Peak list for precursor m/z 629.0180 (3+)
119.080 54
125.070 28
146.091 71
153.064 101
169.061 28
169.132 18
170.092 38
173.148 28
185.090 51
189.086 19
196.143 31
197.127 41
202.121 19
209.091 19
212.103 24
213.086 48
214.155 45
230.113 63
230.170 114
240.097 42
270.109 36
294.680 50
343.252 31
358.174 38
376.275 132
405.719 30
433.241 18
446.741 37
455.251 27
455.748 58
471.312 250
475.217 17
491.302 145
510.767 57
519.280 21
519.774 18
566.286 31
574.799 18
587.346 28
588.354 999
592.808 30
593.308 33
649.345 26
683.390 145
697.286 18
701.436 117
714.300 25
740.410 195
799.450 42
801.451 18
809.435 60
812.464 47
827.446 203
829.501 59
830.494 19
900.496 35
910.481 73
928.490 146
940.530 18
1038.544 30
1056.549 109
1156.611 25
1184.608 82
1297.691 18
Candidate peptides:
1. (tmt)-IQPDGSTQQLPDK(tmt), probability 0.99
PTMs: a TMT 6/10/11-plex tag on the N-terminus and a TMT 6/10/11-plex tag on K13
Molecular formula: C76[13C]8H139N19[15N]2O27
Monoisotopic mass: 1884.0358 Da
Backbone bonds with an ion: 11 of 12
Neutral mass: 1884.032 Da
Annotation: PD-CO internal (185.09), ST internal (189.09), TQ-H2O internal (212.10), PD internal (213.09), TQ internal (230.11), intact tag (230.17), PDG internal (270.11), y3^2 (294.68), b1 (343.25), TQQ internal (358.17), y1 (376.28), b2 (471.31), y2 (491.30), y3 (588.35), b4 (683.39), y4 (701.44), b5 (740.41), a6 (799.45), b6-H2O (809.44), y5-NH3 (812.46), b6 (827.45), y5 (829.50), a7 (900.50), b7-H2O (910.48), b7 (928.49), y6-NH3 (940.53), b8-H2O (1038.54), b8 (1056.55), a9 (1156.61), b9 (1184.61), b10 (1297.69)

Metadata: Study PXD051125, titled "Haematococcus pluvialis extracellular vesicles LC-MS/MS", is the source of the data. Recorded for this sample: organism: Haematococcus pluvialis; material: extracellular vesicles from culture medium; treatment: high light (350 µmol/m2/s) and sodium acetate (45 mM) stress; extract: exosome protein extraction kit, tryptic peptides; method: TMT labelling, HPLC fractionation, LC-MS/MS. Peptides were produced with trypsin as the protease.